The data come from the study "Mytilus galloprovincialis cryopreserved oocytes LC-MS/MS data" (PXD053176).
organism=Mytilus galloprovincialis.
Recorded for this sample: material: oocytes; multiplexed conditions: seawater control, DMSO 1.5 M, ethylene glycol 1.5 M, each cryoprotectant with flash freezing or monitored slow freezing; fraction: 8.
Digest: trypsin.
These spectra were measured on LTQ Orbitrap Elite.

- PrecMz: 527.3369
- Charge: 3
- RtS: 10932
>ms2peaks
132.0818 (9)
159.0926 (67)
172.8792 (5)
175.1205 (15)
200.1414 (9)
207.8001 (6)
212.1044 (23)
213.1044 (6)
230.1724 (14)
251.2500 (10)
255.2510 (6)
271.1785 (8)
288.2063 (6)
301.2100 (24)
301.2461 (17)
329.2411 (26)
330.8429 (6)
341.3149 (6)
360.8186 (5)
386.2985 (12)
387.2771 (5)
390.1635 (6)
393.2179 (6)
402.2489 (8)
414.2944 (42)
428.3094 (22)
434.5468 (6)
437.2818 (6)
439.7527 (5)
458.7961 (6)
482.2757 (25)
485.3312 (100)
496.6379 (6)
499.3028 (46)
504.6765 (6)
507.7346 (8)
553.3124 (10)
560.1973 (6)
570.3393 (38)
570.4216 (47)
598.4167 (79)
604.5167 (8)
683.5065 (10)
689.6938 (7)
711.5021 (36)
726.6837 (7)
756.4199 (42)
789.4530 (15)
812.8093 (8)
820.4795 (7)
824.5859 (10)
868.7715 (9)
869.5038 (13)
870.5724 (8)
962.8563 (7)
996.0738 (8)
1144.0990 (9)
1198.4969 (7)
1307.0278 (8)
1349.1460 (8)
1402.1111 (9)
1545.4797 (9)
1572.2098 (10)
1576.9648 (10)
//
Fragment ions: 175.1205 is y(1) +R; 288.2063 is y(2) +I; 402.2489 is y(3) +N; 499.3028 is y(4) +P; 570.3393 is y(5) +A; 756.4199 is y(6) +W; 869.5038 is y(7) +L; 329.2411 is b(1) +[TMT6plex]-V; 428.3094 is b(2) +V; 485.3312 is b(3) +G; 598.4167 is b(4) +I; 711.5021 is b(5) +L; 824.5859 is b(6) +L; 271.1785 is y(2)-NH3; 482.2757 is y(4)-NH3; 553.3124 is y(5)-NH3; 301.2461 is a(1); 570.4216 is a(4); 683.5065 is a(5); 212.1044 is int. PN; 159.0926 is W immonium; 230.1724 is whole tag
Peptide candidates:
1. [TMT6plex]-VVGILLWAPNIR, probability 0.99
Modified residues: a TMT 6/10/11-plex tag on the N-terminus
Elemental formula: C73[13C]4H127N18[15N]O16
Explained intensity: 64%
Bonds covered: 11 of 11
Protein match: Obscurin-RhoGEF (MGAL_10B050380, A0A8B6D3Z8)
Location: 1059-1070
Order not fixed by the main ion series: none